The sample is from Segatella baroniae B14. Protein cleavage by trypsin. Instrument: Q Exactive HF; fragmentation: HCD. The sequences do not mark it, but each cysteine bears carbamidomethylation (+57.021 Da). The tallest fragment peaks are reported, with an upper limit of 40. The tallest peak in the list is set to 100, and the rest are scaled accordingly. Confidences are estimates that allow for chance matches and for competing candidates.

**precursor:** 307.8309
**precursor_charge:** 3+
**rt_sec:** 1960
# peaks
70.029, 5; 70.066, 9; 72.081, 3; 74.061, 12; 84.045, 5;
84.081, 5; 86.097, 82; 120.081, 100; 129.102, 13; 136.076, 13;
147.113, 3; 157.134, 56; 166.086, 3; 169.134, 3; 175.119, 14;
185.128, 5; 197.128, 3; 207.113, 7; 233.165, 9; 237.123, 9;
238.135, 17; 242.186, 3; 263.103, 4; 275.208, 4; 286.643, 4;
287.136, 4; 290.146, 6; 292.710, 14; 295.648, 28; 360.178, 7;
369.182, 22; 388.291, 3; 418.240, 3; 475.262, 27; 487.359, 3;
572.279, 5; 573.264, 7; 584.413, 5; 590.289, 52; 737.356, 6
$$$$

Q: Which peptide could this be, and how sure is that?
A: AIFDGKDR
Est. probability: 99%

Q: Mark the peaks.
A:
- 84.081: imm. K-NH3
- 86.097: imm. L/I
- 120.081: imm. F
- 157.134: a2
- 175.119: y1
- 185.128: b2
- 238.135: y4^2
- 263.103: int(FD)
- 286.643: y5-H2O^2
- 287.136: y5-NH3^2
- 290.146: y2
- 295.648: y5^2
- 360.178: y6-H2O^2
- 369.182: y6^2
- 418.240: y3
- 475.262: y4
- 572.279: y5-H2O
- 573.264: y5-NH3
- 590.289: y5
- 737.356: y6

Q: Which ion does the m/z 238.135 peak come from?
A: m/z 238.135 corresponds to y4^2, i.e. the last 4 residues (GKDR), charge 2+.